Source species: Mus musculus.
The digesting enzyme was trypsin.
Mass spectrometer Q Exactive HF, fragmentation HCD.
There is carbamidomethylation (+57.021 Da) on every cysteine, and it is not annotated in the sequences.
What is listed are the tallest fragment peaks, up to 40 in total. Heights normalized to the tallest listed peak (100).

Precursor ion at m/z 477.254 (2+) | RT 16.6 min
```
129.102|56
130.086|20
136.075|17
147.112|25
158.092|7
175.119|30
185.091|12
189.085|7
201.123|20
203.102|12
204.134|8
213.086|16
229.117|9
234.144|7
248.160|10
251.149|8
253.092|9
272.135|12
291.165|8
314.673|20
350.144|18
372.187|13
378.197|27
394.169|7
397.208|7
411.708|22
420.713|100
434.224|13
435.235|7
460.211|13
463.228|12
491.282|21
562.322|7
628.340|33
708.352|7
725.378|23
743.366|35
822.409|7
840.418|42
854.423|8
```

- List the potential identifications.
  IPDHLSSGK
Posterior probability: 99%
Could also be: none close

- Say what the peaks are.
  y8²⁺	420.713
y1-H2O	129.102
y8	840.418
y7	743.366
y6	628.340
y4	378.197
y1	147.112
y8-H2O²⁺	411.708
y5	491.282
y1-NH3	130.086
internal LS	201.123
y6²⁺	314.673
internal PDH	350.144
internal PD	213.086
y7²⁺	372.187
b4	463.228
internal PD-CO	185.091
internal DH	253.092
y2	204.134
internal HL	251.149
y3	291.165
a4	435.235
y8-H2O	822.409

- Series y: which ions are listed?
  y1, y2, y3, y4, y5, y6, y7 and y8.

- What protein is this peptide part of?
  Ligand-dependent nuclear receptor-interacting factor 1 (Lrif1, Q8CDD9), residues 572 to 580.

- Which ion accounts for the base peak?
  The peak at m/z 420.713 is assigned to y8²⁺, which represents the last 8 residues (PDHLSSGK), charge 2+.

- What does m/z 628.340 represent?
  The peak at m/z 628.340 is assigned to y6, which represents the last 6 residues (HLSSGK), charge 1+.